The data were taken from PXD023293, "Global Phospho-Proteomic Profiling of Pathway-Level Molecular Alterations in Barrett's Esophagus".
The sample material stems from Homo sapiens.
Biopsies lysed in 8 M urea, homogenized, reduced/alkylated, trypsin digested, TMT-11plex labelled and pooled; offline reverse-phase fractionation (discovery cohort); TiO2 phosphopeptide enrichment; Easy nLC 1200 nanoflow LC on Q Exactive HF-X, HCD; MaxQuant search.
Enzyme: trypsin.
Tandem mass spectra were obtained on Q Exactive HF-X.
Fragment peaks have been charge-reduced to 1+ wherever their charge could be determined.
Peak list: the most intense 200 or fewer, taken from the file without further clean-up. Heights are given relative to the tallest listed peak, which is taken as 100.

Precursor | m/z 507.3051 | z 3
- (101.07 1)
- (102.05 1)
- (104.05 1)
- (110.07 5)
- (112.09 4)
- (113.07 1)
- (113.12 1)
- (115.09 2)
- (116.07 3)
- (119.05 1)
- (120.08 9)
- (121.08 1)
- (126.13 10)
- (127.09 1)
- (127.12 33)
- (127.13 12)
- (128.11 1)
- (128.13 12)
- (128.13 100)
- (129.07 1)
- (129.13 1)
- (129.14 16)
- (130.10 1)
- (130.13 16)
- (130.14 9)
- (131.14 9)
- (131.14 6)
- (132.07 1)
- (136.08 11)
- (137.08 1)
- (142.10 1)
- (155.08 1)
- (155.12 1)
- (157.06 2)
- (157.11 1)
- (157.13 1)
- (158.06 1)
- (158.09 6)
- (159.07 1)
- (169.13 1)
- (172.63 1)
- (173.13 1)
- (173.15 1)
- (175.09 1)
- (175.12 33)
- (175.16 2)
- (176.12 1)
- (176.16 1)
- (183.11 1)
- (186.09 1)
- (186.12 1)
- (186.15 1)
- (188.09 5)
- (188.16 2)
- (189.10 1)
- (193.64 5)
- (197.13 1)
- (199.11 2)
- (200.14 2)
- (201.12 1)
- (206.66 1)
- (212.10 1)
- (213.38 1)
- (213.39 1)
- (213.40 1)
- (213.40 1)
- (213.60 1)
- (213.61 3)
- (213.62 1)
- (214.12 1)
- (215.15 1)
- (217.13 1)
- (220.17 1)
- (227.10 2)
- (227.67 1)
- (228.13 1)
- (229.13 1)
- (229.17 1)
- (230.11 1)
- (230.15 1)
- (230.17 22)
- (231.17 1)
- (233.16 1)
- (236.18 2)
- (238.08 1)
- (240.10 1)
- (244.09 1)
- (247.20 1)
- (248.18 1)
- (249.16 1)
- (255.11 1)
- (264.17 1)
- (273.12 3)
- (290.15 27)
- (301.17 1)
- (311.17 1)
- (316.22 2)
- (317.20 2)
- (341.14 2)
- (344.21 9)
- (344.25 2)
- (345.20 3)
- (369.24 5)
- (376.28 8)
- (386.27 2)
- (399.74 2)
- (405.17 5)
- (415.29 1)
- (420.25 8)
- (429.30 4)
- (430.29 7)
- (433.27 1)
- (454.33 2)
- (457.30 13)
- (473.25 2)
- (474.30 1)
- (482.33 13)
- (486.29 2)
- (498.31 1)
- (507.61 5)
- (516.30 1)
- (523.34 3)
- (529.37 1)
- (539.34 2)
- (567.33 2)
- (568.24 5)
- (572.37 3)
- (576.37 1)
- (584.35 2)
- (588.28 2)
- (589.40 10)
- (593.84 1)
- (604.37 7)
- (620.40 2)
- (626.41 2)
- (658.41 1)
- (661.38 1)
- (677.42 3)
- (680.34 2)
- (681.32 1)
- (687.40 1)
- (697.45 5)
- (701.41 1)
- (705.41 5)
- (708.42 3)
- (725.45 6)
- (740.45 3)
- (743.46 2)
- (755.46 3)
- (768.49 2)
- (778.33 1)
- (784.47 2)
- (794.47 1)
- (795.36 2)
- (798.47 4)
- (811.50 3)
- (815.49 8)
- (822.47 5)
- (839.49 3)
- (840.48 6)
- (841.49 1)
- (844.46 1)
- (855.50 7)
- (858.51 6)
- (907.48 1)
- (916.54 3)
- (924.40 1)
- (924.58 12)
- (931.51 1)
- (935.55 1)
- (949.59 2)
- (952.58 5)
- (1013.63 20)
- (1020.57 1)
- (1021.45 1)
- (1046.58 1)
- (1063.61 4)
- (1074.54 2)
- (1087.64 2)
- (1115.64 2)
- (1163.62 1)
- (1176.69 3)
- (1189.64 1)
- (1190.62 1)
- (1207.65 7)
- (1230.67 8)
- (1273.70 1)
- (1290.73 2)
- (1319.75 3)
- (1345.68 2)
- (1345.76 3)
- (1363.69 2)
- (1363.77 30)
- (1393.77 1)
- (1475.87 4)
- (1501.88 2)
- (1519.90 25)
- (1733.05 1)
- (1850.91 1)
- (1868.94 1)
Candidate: (+229.16)-NIFTPEGK(+229.16)R
Estimated probability: 0.99
Not ruled out: nothing close
Modified residues: a TMT 6/10/11-plex tag on the N-terminus and a TMT 6/10/11-plex tag on K8 | Explained intensity: 51% | Backbone bonds with an ion: 6 of 8 | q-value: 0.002 | Protein: Mitochondrial carnitine/acylcarnitine carrier protein (SLC25A20, O43772) | Residues: 195-203 | Order not shown by the fragments: P5-E6, G7-K8
Fragment matches: 102.05 immonium E, 112.09 immonium R-NH3, 120.08 immonium F, 121.08 immonium F isotope, 126.13 reporter, 127.12 reporter, 127.13 reporter, 128.13 reporter, 128.13 reporter, 129.13 reporter, 129.14 reporter, 130.13 reporter, 130.14 reporter, 131.14 reporter, 131.14 reporter, 157.11 y1-H2O, 158.09 y1-NH3, 175.12 y1, 176.12 y1 isotope, 230.17 whole tag, 231.17 whole tag isotope, 316.22 a1, 344.21 b1, 399.74 y5-NH3^2, 429.30 a2, 457.30 b2, 572.37 y3-NH3, 576.37 a3, 589.40 y3, 604.37 b3, 677.42 a4, 687.40 b4-H2O, 701.41 y4-NH3, 705.41 b4, 798.47 y5-NH3, 815.49 y5, 916.54 y6, 931.51 b6, 1046.58 y7-NH3, 1063.61 y7, 1176.69 y8, 1519.90 parent